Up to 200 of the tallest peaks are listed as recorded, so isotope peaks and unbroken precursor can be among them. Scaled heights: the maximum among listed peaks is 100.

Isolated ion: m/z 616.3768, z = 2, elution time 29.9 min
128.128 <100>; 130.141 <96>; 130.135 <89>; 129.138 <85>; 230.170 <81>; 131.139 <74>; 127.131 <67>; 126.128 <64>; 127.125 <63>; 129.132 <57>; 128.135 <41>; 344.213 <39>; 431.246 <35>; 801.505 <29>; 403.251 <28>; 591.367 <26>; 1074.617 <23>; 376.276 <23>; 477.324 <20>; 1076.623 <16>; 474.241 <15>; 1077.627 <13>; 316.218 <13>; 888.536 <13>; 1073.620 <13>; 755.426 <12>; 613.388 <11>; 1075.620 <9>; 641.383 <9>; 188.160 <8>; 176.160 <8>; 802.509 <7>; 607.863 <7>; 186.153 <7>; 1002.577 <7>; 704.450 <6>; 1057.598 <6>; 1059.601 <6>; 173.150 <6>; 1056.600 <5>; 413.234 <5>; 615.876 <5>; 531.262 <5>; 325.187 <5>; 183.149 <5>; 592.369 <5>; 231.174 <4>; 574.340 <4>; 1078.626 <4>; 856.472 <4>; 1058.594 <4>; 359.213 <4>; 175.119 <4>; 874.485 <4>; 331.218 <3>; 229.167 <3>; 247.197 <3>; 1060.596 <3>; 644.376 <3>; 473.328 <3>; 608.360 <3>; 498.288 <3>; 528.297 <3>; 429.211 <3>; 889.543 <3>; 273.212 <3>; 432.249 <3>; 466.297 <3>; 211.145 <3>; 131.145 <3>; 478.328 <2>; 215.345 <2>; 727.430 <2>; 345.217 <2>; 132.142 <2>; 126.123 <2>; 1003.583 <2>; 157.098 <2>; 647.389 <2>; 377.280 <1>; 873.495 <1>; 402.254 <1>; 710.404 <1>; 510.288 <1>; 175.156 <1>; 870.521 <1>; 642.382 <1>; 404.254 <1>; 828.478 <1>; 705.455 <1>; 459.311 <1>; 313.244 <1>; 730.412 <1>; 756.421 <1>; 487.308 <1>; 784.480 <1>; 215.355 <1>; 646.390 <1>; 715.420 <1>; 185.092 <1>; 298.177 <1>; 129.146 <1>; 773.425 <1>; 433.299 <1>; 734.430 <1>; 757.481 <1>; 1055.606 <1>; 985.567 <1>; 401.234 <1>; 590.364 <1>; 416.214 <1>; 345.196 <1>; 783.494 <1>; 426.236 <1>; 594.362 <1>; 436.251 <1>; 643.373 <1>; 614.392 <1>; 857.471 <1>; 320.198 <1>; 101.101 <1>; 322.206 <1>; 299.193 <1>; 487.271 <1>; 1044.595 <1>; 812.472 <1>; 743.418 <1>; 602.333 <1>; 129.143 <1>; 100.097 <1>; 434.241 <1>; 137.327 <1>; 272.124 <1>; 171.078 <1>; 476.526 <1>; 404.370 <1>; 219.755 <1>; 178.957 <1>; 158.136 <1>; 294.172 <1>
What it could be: {"[+229.1629]-NSPINTK[+229.1629]": "99%"}
Calculated monoisotopic mass: 1230.7338 Da
Error: +4.3 ppm
Explained intensity: 82%
Protein: Actin-related protein 2/3 complex subunit 5-like protein (Arpc5l, Q9D898)
Order taken from the database: none
Peak labels: 128.128 tag reporter; 130.141 tag reporter; 130.135 tag reporter; 129.138 tag reporter; 230.170 tag ion; 131.139 tag reporter; 127.131 tag reporter; 126.128 tag reporter; 127.125 tag reporter; 129.132 tag reporter; 128.135 tag reporter; 344.213 b1+; 431.246 b2+; 801.505 y5+; 403.251 a2+; 591.367 y3+; 376.276 y1+; 477.324 y2+; 316.218 a1+; 888.536 y6+; 755.426 b5+; 613.388 a4+; 641.383 b4+; 802.509 y5+ iso1; 607.863 prec-NH3++; 704.450 y4+; 413.234 b2-H2O+; 325.187 int. PIN; 183.149 int. PI-CO; 592.369 y3+ iso1; 231.174 tag ion iso1; 574.340 y3-NH3+; 856.472 b6+; 608.360 prec-NH3++ iso1; 528.297 b3+; 889.543 y6+ iso1; 432.249 b2+ iso1; 211.145 int. PI; 131.145 tag reporter; 478.328 y2+ iso1; 727.430 a5+; 345.217 b1+ iso1; 132.142 tag reporter iso1; 126.123 tag reporter; 157.098 int. SP-CO; 377.280 y1+ iso1; 510.288 b3-H2O+; 870.521 y6-H2O+; 642.382 b4+ iso1; 404.254 a2+ iso1; 828.478 a6+; 705.455 y4+ iso1; 459.311 y2-H2O+; 784.480 y5-NH3+; 185.092 int. SP; 298.177 int. SPI; 783.494 y5-H2O+; 426.236 int. PINT; 614.392 a4+ iso1; 857.471 b6+ iso1; 129.143 tag reporter

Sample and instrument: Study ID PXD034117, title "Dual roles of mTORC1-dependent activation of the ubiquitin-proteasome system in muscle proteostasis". The specimen is from Mus musculus. Recorded for this sample: material: skeletal muscle. The digesting enzyme was trypsin. Instrument | Q Exactive HF.